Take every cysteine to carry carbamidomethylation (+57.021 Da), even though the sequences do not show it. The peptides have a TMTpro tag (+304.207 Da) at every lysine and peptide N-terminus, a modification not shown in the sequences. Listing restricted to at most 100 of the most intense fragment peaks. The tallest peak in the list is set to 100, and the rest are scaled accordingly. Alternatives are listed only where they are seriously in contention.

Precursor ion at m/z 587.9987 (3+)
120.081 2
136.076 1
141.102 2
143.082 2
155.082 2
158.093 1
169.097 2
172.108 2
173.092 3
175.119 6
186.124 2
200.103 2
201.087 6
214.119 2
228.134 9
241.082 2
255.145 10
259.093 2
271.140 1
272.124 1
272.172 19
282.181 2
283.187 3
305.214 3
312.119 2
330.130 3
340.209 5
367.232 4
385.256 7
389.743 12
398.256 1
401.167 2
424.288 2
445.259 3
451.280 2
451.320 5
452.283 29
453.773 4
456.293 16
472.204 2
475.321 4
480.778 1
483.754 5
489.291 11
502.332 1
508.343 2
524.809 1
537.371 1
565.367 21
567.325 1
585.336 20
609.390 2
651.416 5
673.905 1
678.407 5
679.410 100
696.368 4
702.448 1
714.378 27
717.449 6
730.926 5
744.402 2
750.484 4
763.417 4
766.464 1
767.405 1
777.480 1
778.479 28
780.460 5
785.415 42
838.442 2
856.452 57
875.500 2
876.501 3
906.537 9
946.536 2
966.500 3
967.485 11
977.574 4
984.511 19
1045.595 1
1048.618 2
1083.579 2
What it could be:
  FLNVQAAEEALPR: 0.99
Precursor mass error: -0.2 ppm
Bond coverage: 12 of 12
Protein match: Glycerol-3-phosphate dehydrogenase, mitochondrial (Gpd2, Q64521)
Taxon: Mus musculus
Precursor neutral mass: 1760.974 Da
Termini: one end was not made by the enzyme
Matched peaks:
120.081 imm(F)
143.082 int AA
158.093 y1-NH3
172.108 int QA-CO
173.092 int AE-CO
175.119 y1
186.124 int NV-CO
200.103 int QA
201.087 int AE
214.119 int NV
228.134 int LN
241.082 int EE-H2O
255.145 y2-NH3
259.093 int EE
271.140 int QAA
272.124 int AAE
272.172 y2
282.181 int ALP
305.214 cleaved tag
312.119 int AEE-H2O
330.130 int AEE
385.256 y3
401.167 int AAEE
424.288 a1
452.283 b1
456.293 y4
483.754 y9-H2O(2+)
537.371 a2
565.367 b2
567.325 y5-H2O
585.336 y5
651.416 a3
679.410 b3
696.368 y6-H2O
714.378 y6
750.484 a4
767.405 y7-H2O
778.479 b4
785.415 y7
838.442 y8-H2O
856.452 y8
906.537 b5
966.500 y9-H2O
967.485 y9-NH3
977.574 b6
984.511 y9
1048.618 b7
1083.579 y10

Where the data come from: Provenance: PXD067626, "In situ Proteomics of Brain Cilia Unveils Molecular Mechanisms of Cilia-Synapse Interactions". Taxon: Mus musculus. Recorded for this sample: extract: streptavidin-enriched biotinylated proteins; fraction: fraction 7. Enzyme: trypsin. Peptide fragmentation: HCD.